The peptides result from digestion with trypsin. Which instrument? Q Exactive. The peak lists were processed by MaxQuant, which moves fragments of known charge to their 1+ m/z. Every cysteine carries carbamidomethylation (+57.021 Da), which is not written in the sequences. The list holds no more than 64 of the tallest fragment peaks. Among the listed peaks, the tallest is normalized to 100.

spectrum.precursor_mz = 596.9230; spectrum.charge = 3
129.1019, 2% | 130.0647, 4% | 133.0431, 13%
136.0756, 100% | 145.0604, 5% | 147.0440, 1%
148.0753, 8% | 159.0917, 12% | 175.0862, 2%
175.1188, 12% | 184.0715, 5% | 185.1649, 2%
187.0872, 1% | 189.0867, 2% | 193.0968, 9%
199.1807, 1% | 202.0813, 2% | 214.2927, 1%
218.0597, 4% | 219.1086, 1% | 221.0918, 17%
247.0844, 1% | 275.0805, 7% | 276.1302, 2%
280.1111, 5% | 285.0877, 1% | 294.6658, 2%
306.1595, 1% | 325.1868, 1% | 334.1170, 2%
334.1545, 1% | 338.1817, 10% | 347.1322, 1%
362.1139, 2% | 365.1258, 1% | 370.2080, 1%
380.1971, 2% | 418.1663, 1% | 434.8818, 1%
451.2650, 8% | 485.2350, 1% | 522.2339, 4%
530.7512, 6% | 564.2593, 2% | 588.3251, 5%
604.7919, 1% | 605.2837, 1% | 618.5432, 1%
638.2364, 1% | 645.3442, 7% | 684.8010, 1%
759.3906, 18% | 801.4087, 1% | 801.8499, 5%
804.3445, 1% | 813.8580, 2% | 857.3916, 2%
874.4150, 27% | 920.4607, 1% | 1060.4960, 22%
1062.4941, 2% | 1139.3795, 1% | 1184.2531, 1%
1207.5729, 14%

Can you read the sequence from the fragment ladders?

Precursor record: m/z 596.9230 | charge 3+ | neutral mass 1787.747 Da.

Start at 19.018 (water plus a proton) and follow the y series from the C-terminus:
y1 175.1188: +156.1010 = R
y2 338.1817: +163.0629 = Y
y3 451.2650: +113.0833 = L/I
y4 588.3251: +137.0601 = H
y5 645.3442: +57.0191 = G
y6 759.3906: +114.0464 = N
y7 874.4150: +115.0244 = D
y8 1060.4960: +186.0810 = W
y9 1207.5729: +147.0769 = F
Subtracting the last y ion from MH+: 581.18 = a gap of unknown composition

The steps fix [581.18]FWDNGHLYR, where a mass stands for residues that they leave open. I and L are not distinguished.

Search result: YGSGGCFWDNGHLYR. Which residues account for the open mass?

YGSGGC(cam) weighs 581.190, for the gap of 581.18.
Whole peptide: calculated 1787.747 Da, measured 1787.747.

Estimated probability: 99%
Peaks accounted for:
136.0756 → immonium Y
874.4150 → y7
1060.4960 → y8
759.3906 → y6
221.0918 → b2
1207.5729 → y9
133.0431 → immonium C(cam)
175.1188 → y1
159.0917 → immonium W
338.1817 → y2
193.0968 → a2
451.2650 → y3
645.3442 → y5
275.0805 → int GGC
530.7512 → y8(2+)
588.3251 → y4
184.0715 → int GSG-18
145.0604 → int GS
218.0597 → int GC
522.2339 → y8-17(2+)
380.1971 → y6(2+)
202.0813 → int GSG
294.6658 → y4(2+)
362.1139 → int SGGC
857.3916 → y7-17
804.3445 → y14-18(2+)
334.1545 → int FW
306.1595 → int FW-28
347.1322 → b4-18
365.1258 → int GCF